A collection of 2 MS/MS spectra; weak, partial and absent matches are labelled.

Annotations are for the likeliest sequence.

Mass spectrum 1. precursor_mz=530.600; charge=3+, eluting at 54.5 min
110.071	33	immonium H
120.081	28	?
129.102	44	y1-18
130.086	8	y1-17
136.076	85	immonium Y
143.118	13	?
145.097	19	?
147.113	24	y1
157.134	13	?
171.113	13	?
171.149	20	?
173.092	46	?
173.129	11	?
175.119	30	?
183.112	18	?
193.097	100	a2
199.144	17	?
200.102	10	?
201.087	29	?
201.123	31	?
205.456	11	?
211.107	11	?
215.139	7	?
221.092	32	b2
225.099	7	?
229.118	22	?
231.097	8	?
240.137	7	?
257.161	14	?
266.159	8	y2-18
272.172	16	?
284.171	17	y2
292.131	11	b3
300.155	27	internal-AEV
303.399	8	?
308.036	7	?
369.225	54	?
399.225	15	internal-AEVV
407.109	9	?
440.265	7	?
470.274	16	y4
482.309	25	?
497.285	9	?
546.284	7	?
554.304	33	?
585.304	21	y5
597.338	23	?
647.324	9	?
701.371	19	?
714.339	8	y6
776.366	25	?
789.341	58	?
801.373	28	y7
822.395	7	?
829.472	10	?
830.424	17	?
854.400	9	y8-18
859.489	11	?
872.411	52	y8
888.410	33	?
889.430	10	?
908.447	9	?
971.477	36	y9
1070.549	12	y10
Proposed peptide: GYAEVVVASEN(deam)SVHK, confident
Mods: deamidation on N11 | Chemical formula: C69H108N18O25 | Taxon: Homo sapiens | Measured neutral mass: 1588.778 Da

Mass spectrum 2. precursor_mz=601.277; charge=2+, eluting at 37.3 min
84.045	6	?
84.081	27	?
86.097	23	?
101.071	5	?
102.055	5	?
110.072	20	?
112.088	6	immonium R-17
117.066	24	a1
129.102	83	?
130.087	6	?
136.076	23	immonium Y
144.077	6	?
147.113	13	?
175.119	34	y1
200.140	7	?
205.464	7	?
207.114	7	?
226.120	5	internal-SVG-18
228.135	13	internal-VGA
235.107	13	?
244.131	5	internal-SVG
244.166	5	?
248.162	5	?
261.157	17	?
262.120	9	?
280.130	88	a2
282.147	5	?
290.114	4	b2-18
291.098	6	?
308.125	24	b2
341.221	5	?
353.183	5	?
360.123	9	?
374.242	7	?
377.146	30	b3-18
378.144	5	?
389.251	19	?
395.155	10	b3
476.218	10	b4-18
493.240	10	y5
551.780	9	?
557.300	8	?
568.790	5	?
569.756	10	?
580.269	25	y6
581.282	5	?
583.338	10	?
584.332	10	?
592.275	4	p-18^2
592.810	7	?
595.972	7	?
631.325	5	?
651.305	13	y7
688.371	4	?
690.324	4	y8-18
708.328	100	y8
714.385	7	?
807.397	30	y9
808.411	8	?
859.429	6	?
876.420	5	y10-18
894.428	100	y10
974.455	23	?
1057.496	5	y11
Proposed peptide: (cam)-SYSVGASGSSSR, likely
Measured neutral mass: 1200.539 Da

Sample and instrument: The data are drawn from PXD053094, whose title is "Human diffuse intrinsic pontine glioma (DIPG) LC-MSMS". Taxonomy: Homo sapiens. Sample conditions: material: anti-Flag immunoprecipitate from whole-cell lysate; extract: Flag affinity pull-down, SDS-PAGE gel bands. The digestion used trypsin. The mass spectrometer used was Q Exactive HF, with HCD as the fragmentation method.